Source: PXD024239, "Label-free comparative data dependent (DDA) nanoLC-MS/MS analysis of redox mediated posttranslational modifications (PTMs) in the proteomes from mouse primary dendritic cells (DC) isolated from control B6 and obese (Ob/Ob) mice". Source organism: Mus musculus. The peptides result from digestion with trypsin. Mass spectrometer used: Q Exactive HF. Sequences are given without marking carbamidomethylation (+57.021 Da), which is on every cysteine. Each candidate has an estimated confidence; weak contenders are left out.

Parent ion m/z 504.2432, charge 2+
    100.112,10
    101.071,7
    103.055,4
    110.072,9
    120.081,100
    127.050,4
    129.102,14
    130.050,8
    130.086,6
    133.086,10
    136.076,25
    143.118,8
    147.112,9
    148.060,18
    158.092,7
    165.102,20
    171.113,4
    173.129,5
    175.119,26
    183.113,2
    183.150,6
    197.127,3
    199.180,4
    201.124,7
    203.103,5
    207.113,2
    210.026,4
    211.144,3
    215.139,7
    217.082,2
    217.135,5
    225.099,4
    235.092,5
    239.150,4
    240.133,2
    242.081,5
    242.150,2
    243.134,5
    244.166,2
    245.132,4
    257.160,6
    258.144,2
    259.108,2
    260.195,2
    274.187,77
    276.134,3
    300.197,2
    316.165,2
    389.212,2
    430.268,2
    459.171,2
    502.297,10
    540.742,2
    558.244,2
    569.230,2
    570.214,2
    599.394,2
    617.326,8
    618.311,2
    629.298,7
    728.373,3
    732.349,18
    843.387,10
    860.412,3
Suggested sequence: FQDDLDVR - 0.99
Calculated monoisotopic mass: 1006.4720 Da
Precursor error: -0.1 ppm
Bond coverage: 7 of 7
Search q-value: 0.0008
Organism: Mus musculus
Precursor neutral mass: 1006.472 Da
Residues the ladder does not order: none
Identified fragments: Q immonium 101.07, F immonium 120.08, y1-NH3 158.09, y1 175.12, y2-NH3 257.16, b2-NH3 259.11, y2 274.19, b2 276.13, y3 389.21, DDLD internal 459.17, y4 502.30, y5 617.33, y6 732.35, y7-NH3 843.39, y7 860.41